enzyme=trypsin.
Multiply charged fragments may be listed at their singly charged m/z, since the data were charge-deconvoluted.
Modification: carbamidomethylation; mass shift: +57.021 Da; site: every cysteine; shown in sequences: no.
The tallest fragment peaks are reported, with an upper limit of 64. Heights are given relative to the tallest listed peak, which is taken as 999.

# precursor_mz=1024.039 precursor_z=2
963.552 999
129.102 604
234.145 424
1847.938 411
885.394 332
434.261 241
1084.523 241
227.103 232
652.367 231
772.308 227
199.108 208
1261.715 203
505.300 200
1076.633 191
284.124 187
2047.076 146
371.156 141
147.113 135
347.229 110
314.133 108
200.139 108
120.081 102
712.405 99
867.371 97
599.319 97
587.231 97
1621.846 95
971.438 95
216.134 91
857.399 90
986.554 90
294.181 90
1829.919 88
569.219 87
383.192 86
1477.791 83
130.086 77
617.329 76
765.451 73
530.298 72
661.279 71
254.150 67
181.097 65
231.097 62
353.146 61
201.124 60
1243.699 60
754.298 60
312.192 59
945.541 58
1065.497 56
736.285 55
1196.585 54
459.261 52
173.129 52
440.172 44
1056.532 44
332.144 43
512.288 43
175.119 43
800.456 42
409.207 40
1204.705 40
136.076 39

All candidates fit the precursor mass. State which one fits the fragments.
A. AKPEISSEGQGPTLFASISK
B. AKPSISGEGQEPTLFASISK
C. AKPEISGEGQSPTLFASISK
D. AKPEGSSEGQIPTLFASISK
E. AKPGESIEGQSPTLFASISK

AKPEGSSEGQIPTLFASISK, labeled D.

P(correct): 99%
Interpreted peaks:
963.552 y(9)
129.102 y(1)-H2O
234.145 y(2)
1847.938 y(18)
434.261 y(4)
1084.523 b(11)
227.103 internal-PE
652.367 y(6)
199.108 internal-PT
1261.715 y(12)
505.300 y(5)
1076.633 y(10)
284.124 internal-PEG
2047.076 parent
371.156 internal-PEGS
147.113 y(1)
347.229 y(3)
200.139 b(2)
120.081 immonium F
587.231 internal-PEGSSE
1621.846 y(16)
971.438 b(10)
216.134 y(2)-H2O
294.181 internal-IPT-H2O
1829.919 y(18)-H2O
1477.791 y(14)
130.086 y(1)-NH3
617.329 internal-PTLFAS
765.451 y(7)
530.298 internal-PTLFA
181.097 internal-PT-H2O
201.124 internal-SI
1243.699 y(12)-H2O
312.192 internal-IPT
945.541 y(9)-H2O
459.261 internal-PTLF
173.129 internal-SI-CO
1056.532 a(11)
409.207 b(4)-NH3
1204.705 y(11)